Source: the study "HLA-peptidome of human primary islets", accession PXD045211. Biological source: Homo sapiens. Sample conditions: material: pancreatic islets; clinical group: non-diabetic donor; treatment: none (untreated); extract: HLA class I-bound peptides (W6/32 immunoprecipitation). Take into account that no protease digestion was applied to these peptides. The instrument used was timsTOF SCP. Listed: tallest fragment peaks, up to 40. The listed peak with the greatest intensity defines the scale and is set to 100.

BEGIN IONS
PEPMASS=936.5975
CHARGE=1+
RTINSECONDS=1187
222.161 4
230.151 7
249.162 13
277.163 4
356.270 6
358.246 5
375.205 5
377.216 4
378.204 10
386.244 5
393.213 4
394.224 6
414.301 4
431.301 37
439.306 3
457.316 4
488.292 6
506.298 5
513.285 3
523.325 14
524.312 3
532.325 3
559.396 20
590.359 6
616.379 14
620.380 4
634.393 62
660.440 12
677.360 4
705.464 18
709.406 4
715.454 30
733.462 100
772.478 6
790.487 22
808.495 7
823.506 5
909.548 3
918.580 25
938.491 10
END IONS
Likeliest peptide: LYTKKVGK [99%]
PTMs: none | Theoretical neutral mass: 935.5804 Da | Precursor mass error: +10.5 ppm | Explained intensity: 82% | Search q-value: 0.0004 | Protein match: Large ribosomal subunit protein eL34 (RPL34, P49207) | Position in protein: 33-40 | Neutral mass: 935.590 Da | Stretches of unproven order: none
Identified fragments: y4 431.301, y5 559.396, y6 660.440, y7 823.506, b3 378.204, b4 506.298, b5 634.393, b6 733.462, b7 790.487, b4-H2O 488.292, b5-H2O 616.379, b6-H2O 715.454, b7-H2O 772.478, a2 249.162, a6 705.464, parent-H2O 918.580, int. TK 230.151, int. KKV 356.270, int. TKK 358.246, int. YTK-H2O 375.205, int. YTK 393.213, int. TKKV 457.316